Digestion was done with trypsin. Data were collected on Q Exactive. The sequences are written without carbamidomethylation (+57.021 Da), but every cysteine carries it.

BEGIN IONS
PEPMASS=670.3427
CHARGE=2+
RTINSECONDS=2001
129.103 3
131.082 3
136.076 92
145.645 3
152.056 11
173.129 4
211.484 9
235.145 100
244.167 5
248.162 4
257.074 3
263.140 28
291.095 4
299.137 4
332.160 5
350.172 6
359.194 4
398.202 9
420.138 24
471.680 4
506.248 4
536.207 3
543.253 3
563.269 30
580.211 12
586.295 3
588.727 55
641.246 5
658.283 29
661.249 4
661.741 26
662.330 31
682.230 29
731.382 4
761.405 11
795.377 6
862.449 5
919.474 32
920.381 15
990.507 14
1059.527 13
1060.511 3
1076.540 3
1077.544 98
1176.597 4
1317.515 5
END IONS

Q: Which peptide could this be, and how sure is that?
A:
1) YVSAGTVVGEETK [99%]

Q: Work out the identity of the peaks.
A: y2 = 248.162, y4 = 506.248, y5 = 563.269, y6 = 662.330, y7 = 761.405, y8 = 862.449, y9 = 919.474, y10 = 990.507, y11 = 1077.544, y12 = 1176.597, b2 = 263.140, b3 = 350.172, y1-H2O = 129.103, y3-H2O = 359.194, y11-H2O = 1059.527, y11-NH3 = 1060.511, b3-H2O = 332.160, a2 = 235.145, immonium Y = 136.076